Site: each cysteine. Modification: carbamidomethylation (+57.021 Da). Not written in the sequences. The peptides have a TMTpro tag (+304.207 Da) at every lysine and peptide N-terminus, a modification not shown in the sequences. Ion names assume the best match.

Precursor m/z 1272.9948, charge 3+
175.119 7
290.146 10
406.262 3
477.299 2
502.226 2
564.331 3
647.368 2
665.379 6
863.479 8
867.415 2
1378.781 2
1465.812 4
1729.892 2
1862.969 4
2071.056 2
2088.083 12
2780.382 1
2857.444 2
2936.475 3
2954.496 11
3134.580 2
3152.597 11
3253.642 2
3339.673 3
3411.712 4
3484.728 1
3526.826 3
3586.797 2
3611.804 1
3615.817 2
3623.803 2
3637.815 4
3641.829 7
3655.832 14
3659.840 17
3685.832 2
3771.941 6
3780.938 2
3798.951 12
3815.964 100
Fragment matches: 175.119 y1 | 290.146 y2 | 406.262 b1 | 477.299 b2 | 502.226 y4 | 564.331 b3 | 647.368 b4-H2O | 665.379 b4 | 863.479 b6 | 1378.781 y12 | 1465.812 y13 | 1729.892 b15 | 1862.969 y17 | 2071.056 y19-NH3 | 2088.083 y19 | 2857.444 y27 | 2936.475 y28-H2O | 2954.496 y28 | 3134.580 y30-H2O | 3152.597 y30 | 3253.642 y31 | 3411.712 y33
Candidate: TASTPTPPQTGGSLEPQPNGESPQVAVIIRPDDR - 90%
Calculated mass: 3815.9614 Da | Matched intensity: 36% | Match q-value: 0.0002 | Neutral mass: 3815.963 Da | Order taken from the database: P5-T6, P8-E15, P16-Q17, P18-E21, P23-R30, P31-D32

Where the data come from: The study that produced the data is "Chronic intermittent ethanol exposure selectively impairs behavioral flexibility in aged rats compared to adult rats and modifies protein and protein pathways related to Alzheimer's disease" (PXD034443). The sample is from Rattus norvegicus. Experimental condition: material: hippocampus; time: aged (70 weeks old at start); tmt mix: ethanol gavage and water gavage rats; fraction: 16. The protease used was trypsin. Data were collected on Q Exactive HF.